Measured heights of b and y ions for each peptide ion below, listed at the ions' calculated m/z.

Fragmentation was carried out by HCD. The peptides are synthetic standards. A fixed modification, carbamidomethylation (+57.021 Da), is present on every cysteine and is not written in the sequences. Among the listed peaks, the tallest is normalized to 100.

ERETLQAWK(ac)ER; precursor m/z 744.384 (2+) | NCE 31
175.119 31 y1
286.151 10 b2
304.162 7 y2
415.194 5 b3
474.267 10 y3
516.241 3 b4
537.291 1 y8^2
592.807 3 b9^2
629.325 4 b5
657.328 1 b10^2
660.346 15 y4
679.862 100 y10^2
731.383 28 y5
757.384 10 b6
828.421 14 b7
859.442 26 y6
972.526 15 y7
1014.500 15 b8
1073.574 19 y8
1184.606 14 b9
1202.616 26 y9
1313.648 18 b10

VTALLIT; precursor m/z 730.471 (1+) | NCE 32
233.150 11 y2
272.160 38 b3
346.234 4 y3
385.245 100 b4
498.329 92 b5
611.413 33 b6

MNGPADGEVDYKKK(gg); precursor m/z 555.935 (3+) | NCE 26
246.091 16 b2
261.156 7 y1
303.112 5 b3
340.708 10 y4^2
389.251 6 y2
398.222 2 y5^2
447.756 5 y6^2
512.277 3 y7^2
517.346 3 y3
540.788 18 y8^2
598.301 19 y9^2
633.820 15 y10^2
680.409 5 y4
682.346 52 y11^2
710.857 100 y12^2
767.878 34 y13^2
795.436 7 y5
894.504 4 y6
1080.568 4 y8
1195.595 2 y9